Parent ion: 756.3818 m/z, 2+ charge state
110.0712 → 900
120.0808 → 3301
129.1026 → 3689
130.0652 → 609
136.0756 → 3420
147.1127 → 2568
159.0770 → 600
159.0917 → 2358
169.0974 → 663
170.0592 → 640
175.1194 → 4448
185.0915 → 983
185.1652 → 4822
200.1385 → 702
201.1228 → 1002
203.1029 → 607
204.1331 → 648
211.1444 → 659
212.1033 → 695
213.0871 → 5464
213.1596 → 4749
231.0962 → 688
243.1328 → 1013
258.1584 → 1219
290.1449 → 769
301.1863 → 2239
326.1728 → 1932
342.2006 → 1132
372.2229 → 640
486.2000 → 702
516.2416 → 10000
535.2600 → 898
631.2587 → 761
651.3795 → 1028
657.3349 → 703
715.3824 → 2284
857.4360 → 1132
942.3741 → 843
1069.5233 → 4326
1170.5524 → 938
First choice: VLETPDLLDPEDR
Estimated probability: 0.99
Chemical formula: C65H106N16O25 | Explained intensity: 58% | Bond coverage: 8 of 12 | From protein: Uncharacterized protein (PANT1444_LOCUS11771, A0A7S0EQ92) | Position in protein: 193-205 | Stretches of unproven order: V1-L2, P5-D6, P10-E11
Fragment ions: {"y1": 175.1194, "internal-PD-CO": 185.0915, "a2": 185.1652, "internal-ET-CO": 203.1029, "internal-PD": 213.0871, "b2": 213.1596, "internal-ET": 231.0962, "internal-LE": 243.1328, "y2": 290.1449, "internal-PDL": 326.1728, "b3": 342.2006, "y4": 516.2416, "y9^2+": 535.2600, "y5": 631.2587, "y7": 857.4360, "y9": 1069.5233, "y10": 1170.5524}

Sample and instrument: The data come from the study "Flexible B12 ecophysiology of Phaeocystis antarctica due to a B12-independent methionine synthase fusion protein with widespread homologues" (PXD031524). Species: Phaeocystis antarctica. Tryptic digests of culture proteins; trap and C18 reverse-phase nano-LC (140 min gradient) on a Q Exactive Orbitrap, data-dependent top-10 MS2, label-free. Enzyme: trypsin. For these measurements the instrument was Q Exactive.